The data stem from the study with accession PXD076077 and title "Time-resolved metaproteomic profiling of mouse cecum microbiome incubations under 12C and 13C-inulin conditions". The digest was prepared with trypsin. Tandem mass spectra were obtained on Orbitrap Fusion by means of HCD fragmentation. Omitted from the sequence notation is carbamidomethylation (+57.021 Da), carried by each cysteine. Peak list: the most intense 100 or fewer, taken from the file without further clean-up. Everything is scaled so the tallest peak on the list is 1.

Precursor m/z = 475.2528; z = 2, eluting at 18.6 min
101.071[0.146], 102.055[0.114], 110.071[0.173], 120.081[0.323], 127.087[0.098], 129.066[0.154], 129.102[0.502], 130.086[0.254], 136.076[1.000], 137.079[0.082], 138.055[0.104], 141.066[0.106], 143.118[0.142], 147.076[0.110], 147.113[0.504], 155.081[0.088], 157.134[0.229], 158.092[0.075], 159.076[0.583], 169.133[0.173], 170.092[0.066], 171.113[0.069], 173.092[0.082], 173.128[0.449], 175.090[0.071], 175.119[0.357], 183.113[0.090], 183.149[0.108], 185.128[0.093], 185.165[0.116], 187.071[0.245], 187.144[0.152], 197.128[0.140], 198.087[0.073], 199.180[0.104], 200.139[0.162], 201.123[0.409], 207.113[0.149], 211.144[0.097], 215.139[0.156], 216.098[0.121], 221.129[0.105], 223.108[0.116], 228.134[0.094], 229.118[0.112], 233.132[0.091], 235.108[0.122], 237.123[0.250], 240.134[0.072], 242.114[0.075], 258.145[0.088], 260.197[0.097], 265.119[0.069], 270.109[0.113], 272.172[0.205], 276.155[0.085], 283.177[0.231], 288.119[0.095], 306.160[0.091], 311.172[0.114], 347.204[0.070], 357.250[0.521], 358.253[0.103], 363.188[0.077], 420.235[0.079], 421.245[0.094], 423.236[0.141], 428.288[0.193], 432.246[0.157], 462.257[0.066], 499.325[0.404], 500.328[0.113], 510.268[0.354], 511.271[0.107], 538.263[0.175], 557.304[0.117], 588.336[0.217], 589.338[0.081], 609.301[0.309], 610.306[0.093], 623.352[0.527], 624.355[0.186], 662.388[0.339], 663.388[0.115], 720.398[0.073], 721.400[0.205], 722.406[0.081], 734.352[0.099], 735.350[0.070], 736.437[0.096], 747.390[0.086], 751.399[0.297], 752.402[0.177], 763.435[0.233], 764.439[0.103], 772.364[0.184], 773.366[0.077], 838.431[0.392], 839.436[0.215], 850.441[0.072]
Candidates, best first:
#1 DATYAAPLK 99%
Chemical formula: C43H68N10O14; Theoretical neutral mass: 948.4916 Da; Mass error: -0.6 ppm; Share of listed intensity explained: 32%; Backbone bonds with an ion: 7 of 8; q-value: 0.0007; Order not fixed by the main ion series: D1-A2
Marked peaks: y1-H2O (129.102); y1-NH3 (130.086); Imm-Y (136.076); Imm-Y iso1 (137.079); y1 (147.113); a2 (159.076); b2 (187.071); int. AAP (240.134); y2 (260.197); b3-H2O (270.109); b3 (288.119); y3 (357.250); y3 iso1 (358.253); y4 (428.288); y5 (499.325); y5 iso1 (500.328); y6 (662.388); y6 iso1 (663.388); y7 (763.435); y7 iso1 (764.439)